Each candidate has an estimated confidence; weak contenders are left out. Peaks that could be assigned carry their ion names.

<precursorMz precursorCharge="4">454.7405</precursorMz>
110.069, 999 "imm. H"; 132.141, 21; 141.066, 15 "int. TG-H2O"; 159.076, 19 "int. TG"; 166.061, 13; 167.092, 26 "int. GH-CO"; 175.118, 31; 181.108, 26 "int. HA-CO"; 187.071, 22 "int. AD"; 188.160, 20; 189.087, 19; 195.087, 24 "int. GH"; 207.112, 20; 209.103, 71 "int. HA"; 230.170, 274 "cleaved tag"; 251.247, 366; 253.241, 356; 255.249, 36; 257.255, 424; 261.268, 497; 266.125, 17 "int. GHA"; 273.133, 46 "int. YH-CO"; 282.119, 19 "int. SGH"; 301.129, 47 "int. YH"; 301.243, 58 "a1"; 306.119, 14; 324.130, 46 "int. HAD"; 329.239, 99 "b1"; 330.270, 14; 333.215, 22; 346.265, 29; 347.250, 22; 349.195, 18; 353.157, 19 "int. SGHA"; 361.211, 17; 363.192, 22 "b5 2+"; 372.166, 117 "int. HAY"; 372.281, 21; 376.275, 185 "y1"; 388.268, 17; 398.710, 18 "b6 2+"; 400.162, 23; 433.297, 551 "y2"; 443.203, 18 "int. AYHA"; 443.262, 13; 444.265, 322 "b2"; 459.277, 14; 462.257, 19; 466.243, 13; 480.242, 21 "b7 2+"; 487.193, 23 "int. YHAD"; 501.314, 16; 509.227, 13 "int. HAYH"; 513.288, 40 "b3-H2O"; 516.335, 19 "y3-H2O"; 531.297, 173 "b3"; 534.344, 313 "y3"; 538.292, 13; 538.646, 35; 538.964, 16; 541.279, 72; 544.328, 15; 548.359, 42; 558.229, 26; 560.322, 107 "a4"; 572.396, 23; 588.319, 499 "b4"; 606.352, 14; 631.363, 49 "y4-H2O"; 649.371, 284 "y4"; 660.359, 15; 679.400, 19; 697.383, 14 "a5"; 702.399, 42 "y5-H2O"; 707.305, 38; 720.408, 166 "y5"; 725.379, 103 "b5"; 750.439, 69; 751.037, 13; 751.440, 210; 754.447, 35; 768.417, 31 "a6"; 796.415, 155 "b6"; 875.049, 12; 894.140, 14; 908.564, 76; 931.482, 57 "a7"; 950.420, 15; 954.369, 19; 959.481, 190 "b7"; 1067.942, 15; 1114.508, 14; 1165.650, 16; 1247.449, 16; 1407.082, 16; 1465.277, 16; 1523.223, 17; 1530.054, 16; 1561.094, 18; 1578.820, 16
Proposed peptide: [TMT6plex]-VN[Deamidated]SGHAYHADTGK[TMT6plex] - 99%
PTMs: a TMT 6/10/11-plex tag on the N-terminus, deamidation on N2 and a TMT 6/10/11-plex tag on K13 | Calculated monoisotopic mass: 1814.9317 Da | Mass error: +0.7 ppm | Intensity explained: 64% | Cleavages seen: 12 of 12 | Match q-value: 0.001 | Residues the ladder does not order: none

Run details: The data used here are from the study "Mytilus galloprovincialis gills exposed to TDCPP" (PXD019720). Sample: Mytilus galloprovincialis. Conditions of this sample: run type: fraction series; material: gills; mixed conditions: control, solvent control (acetone) and TDCPP 10 µg/L at 7 and 28 days; extract: high pH reversed-phase peptide fraction; fraction: fraction 6. Proteolysis: trypsin. The measurements were made on LTQ Orbitrap Elite.